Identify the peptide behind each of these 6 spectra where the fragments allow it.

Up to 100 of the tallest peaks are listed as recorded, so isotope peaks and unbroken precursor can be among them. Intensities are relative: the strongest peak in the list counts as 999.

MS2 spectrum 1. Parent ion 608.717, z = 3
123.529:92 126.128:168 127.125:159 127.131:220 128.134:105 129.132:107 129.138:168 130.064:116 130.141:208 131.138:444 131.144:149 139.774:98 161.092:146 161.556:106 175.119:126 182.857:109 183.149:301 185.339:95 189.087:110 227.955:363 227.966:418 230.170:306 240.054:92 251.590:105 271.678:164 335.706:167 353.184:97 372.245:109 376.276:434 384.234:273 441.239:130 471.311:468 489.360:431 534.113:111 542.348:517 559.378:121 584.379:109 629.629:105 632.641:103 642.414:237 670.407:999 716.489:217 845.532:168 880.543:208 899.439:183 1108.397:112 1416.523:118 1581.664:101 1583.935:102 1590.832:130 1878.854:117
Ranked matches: {"(tmt)-AAVAQPLVENLLK(tmt)": "confident, 99%"}
Fragment matches: tag reporter at 126.128; tag reporter at 127.125; tag reporter at 127.131; tag reporter at 128.134; tag reporter at 129.132; tag reporter at 129.138; tag reporter at 130.141; tag reporter at 131.138; tag reporter at 131.144; intact tag at 230.170; b2 at 372.245; y1 at 376.276; b3 at 471.311; y2 at 489.360; b4 at 542.348; a5 at 642.414; b5 at 670.407; y4 at 716.489; y5 at 845.532; b7 at 880.543

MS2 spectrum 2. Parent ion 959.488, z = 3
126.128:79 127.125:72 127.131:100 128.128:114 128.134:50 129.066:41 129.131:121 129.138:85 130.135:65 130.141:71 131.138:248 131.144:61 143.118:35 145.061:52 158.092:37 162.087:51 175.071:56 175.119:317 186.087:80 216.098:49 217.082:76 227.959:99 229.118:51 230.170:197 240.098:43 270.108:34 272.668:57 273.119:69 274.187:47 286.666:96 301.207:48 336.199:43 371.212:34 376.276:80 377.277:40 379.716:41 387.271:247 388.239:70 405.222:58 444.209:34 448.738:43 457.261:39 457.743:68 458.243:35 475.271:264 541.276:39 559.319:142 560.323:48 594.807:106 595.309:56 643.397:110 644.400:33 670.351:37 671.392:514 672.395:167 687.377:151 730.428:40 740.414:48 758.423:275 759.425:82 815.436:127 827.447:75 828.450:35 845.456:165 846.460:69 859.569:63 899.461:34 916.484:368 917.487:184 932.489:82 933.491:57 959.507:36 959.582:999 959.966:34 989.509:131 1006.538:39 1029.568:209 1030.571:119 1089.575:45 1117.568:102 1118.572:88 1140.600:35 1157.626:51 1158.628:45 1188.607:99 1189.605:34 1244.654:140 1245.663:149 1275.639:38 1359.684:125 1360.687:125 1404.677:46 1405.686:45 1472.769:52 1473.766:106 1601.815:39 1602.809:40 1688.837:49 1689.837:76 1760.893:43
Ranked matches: no peptide assigned

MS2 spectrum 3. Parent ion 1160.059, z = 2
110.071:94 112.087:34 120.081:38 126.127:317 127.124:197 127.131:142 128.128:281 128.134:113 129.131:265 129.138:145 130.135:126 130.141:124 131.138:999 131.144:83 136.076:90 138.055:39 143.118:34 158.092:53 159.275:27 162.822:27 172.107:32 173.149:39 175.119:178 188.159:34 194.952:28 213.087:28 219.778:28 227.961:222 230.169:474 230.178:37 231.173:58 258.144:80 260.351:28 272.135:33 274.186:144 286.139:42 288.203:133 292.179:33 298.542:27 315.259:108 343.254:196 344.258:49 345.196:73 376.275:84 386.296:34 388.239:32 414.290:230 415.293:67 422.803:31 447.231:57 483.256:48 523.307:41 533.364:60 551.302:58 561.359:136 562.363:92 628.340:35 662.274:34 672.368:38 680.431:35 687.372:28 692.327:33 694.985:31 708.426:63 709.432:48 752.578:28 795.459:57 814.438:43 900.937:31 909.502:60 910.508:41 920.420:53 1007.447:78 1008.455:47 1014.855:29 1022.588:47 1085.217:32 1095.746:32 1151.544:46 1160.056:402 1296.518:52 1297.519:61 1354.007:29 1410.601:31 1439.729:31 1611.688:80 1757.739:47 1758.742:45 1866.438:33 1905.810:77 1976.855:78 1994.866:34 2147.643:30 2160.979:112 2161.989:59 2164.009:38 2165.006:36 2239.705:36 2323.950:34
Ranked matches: {"(tmt)-LAFFSNLC(cam)ESGGGGGSTSAGGR with an M+1 precursor": "confident, 99%"}
Fragment matches: immonium R-NH3 at 112.087; immonium F at 120.081; tag reporter at 126.127; tag reporter at 127.124; tag reporter at 127.131; tag reporter at 128.128; tag reporter at 128.134; tag reporter at 129.131; tag reporter at 129.138; tag reporter at 130.135; tag reporter at 130.141; tag reporter at 131.138; tag reporter at 131.144; y1-NH3 at 158.092; y1 at 175.119; intact tag at 230.169; intact tag iso1 at 231.173; y3-NH3 at 272.135; a1 at 315.259; b1 at 343.254; b1 iso1 at 344.258; a2 at 386.296; b2 at 414.290; b2 iso1 at 415.293; y5 at 447.231; a3 at 533.364; b3 at 561.359; b3 iso1 at 562.363; a4 at 680.431; y8 at 692.327; b4 at 708.426; b4 iso1 at 709.432; b5 at 795.459; b6 at 909.502; b6 iso1 at 910.508; y12 at 920.420; y13 at 1007.447; y13 iso1 at 1008.455; b7 at 1022.588; y15 at 1296.518; y15 iso1 at 1297.519; y19 at 1757.739; y19 iso1 at 1758.742

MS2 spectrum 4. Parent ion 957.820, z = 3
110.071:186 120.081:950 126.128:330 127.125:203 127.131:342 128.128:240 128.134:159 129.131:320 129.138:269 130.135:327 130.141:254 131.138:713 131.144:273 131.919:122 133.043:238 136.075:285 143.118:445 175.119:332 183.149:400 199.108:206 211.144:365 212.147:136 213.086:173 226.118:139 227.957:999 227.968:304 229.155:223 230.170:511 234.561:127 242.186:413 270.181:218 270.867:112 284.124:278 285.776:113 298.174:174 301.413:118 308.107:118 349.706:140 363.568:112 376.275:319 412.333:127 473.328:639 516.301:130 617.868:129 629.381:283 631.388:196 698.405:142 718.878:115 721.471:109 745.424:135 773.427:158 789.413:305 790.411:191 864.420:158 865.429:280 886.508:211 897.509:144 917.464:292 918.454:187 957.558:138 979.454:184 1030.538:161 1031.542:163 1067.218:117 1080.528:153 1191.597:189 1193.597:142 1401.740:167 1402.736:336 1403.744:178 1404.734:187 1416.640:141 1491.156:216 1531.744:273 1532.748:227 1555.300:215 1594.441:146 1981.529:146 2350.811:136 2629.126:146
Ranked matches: {"(tmt)-TANIC(cam)LSDSFEPIIVDLGSMTEAR with an M+3 precursor": "fairly confident, 90%"}
Fragment matches: immonium F at 120.081; tag reporter at 126.128; tag reporter at 127.125; tag reporter at 127.131; tag reporter at 128.128; tag reporter at 128.134; tag reporter at 129.131; tag reporter at 129.138; tag reporter at 130.135; tag reporter at 130.141; tag reporter at 131.138; tag reporter at 131.144; immonium C(cam) at 133.043; y1 at 175.119; intact tag at 230.170; b3 at 516.301; b4 at 629.381; b5 at 789.413; b5 iso1 at 790.411; y8 at 864.420; y8 iso1 at 865.429; y9 at 979.454; b9 at 1191.597; y13 at 1401.740; y13 iso1 at 1402.736; y13 iso2 at 1403.744

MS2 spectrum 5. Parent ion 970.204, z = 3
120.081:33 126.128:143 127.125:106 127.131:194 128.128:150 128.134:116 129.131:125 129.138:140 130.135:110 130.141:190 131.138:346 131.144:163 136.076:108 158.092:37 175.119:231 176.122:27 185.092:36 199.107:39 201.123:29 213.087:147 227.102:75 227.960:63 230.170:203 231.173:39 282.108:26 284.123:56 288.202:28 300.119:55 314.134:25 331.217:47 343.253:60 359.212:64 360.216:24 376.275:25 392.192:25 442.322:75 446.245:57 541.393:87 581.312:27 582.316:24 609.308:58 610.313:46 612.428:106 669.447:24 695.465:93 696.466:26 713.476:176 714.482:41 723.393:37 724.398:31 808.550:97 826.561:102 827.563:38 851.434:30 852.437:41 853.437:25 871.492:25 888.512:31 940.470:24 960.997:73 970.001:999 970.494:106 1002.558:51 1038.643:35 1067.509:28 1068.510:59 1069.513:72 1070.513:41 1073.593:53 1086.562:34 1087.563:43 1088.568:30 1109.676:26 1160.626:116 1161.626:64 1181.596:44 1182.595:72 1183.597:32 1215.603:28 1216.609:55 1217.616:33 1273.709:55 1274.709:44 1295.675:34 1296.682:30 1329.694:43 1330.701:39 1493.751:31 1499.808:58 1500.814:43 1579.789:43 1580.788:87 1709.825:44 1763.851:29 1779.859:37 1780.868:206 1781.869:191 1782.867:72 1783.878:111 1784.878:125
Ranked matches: {"(tmt)-IVVATLPDAPDSPEISANSGTEILLR with an M+1 precursor": "confident, 99%"}
Fragment matches: tag reporter at 126.128; tag reporter at 127.125; tag reporter at 127.131; tag reporter at 128.128; tag reporter at 128.134; tag reporter at 129.131; tag reporter at 129.138; tag reporter at 130.135; tag reporter at 130.141; tag reporter at 131.138; tag reporter at 131.144; y1-NH3 at 158.092; y1 at 175.119; y1 iso1 at 176.122; intact tag at 230.170; intact tag iso1 at 231.173; internal-PDS-H2O at 282.108; internal-PDA at 284.123; y2 at 288.202; internal-PDS at 300.119; internal-SPE at 314.134; b1 at 343.253; b2 at 442.322; b3 at 541.393; b4 at 612.428; b5-H2O at 695.465; b5-H2O iso1 at 696.466; b5 at 713.476; b5 iso1 at 714.482; b6-H2O at 808.550; b6 at 826.561; b6 iso1 at 827.563; y16++ at 851.434; y8-NH3 at 871.492; y8 at 888.512; y9 at 1002.558; b8 at 1038.643; y10 at 1073.593; b9 at 1109.676; y11 at 1160.626; y11 iso1 at 1161.626; y12 at 1273.709; y12 iso1 at 1274.709; y14 at 1499.808; y14 iso1 at 1500.814

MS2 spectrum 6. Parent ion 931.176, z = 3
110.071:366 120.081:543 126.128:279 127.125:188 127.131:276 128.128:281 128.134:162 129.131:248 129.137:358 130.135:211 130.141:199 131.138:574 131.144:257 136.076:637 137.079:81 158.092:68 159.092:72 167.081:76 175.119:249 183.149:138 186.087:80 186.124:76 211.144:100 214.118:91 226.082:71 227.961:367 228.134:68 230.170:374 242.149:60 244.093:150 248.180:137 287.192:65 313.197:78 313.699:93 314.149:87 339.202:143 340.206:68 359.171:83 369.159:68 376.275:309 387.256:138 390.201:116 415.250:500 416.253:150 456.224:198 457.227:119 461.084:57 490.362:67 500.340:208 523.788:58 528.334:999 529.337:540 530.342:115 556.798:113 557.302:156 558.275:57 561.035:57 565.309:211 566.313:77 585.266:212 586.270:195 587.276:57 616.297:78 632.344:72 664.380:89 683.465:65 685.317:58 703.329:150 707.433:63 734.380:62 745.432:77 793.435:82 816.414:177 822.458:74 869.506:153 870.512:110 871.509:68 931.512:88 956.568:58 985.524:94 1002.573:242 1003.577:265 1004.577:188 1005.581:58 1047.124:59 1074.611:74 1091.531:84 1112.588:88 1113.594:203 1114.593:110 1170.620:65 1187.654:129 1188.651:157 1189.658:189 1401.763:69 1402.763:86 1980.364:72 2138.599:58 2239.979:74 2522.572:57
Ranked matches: {"(tmt)-GQIPPFNEYLNVNAPLQVGGLYR with an M+3 precursor": "fairly confident, 95%"}
Fragment matches: immonium F at 120.081; tag reporter at 126.128; tag reporter at 127.125; tag reporter at 127.131; tag reporter at 128.128; tag reporter at 128.134; tag reporter at 129.131; tag reporter at 129.137; tag reporter at 130.135; tag reporter at 130.141; tag reporter at 131.138; tag reporter at 131.144; immonium Y at 136.076; immonium Y iso1 at 137.079; y1-NH3 at 158.092; y1 at 175.119; internal-VGG at 214.118; internal-GGL at 228.134; intact tag at 230.170; b1 at 287.192; internal-QIP at 339.202; internal-QIP iso1 at 340.206; internal-PFN at 359.171; a2 at 387.256; b2 at 415.250; b2 iso1 at 416.253; internal-PPFN at 456.224; internal-PPFN iso1 at 457.227; a3 at 500.340; b3 at 528.334; b3 iso1 at 529.337; b3 iso2 at 530.342; y5 at 565.309; y5 iso1 at 566.313; internal-PPFNE at 585.266; internal-PPFNE iso1 at 586.270; internal-PPFNE iso2 at 587.276; y6 at 664.380; b6 at 869.506; b6 iso1 at 870.512; b6 iso2 at 871.509; y9 at 1002.573; y9 iso1 at 1003.577; y9 iso2 at 1004.577; y9 iso3 at 1005.581; b8 at 1112.588; b8 iso1 at 1113.594; b8 iso2 at 1114.593; y11-NH3 at 1170.620; y11 at 1187.654; y11 iso1 at 1188.651; y11 iso2 at 1189.658

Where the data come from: The analysed material came from Drosophila melanogaster. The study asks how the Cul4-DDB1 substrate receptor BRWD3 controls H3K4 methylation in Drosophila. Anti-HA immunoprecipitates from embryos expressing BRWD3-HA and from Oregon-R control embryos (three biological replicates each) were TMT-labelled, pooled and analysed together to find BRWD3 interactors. Experimental condition: material: embryos; time: 18-24 h after egg laying; extract: anti-HA immunoprecipitation; mixed conditions: BRWD3-HA IP and Oregon-R control IP, 3 replicates each. Enzymatic digestion was performed using trypsin. Instrument: Orbitrap Fusion, HCD.